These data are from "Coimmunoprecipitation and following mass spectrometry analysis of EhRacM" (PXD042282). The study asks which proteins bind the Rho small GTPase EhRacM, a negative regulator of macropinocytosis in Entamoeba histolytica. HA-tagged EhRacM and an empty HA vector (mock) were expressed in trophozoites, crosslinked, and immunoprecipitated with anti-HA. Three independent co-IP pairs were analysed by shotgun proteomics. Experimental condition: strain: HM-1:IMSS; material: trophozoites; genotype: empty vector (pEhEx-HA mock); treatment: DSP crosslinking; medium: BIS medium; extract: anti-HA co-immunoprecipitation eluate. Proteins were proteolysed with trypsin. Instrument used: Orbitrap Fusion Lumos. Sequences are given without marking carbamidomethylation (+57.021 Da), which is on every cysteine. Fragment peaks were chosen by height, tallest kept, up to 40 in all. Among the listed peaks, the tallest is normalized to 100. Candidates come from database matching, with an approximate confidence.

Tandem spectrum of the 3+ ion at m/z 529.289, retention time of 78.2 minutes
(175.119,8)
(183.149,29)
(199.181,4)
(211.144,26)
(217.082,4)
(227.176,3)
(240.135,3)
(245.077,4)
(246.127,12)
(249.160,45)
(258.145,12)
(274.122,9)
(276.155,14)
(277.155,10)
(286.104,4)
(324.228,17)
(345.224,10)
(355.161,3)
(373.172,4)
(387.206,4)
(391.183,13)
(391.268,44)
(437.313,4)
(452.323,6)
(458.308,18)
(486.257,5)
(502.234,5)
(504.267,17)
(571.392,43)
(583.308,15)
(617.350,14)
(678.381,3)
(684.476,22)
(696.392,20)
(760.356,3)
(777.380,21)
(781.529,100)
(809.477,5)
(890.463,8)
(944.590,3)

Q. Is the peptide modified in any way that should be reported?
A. No modifications to list.

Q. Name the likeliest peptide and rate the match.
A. {"DEKPILLCILDEK": 0.99}

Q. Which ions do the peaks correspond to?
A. a2 (217.082) | b2 (245.077) | y2-H2O (258.145) | y2 (276.155) | PIL internal (324.228) | b3-H2O (355.161) | b3 (373.172) | LLC internal (387.206) | y3 (391.183) | PILL internal (437.313) | KPIL internal (452.323) | y4-H2O (486.257) | CILD internal (502.234) | y4 (504.267) | b5 (583.308) | y5 (617.350) | b6-H2O (678.381) | b6 (696.392) | y6-NH3 (760.356) | y6 (777.380) | b7 (809.477) | y7 (890.463)

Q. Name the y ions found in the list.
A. y2, y3, y4, y5, y6 and y7.

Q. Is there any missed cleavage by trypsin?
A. There are none.

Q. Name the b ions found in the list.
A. b2, b3, b5, b6 and b7.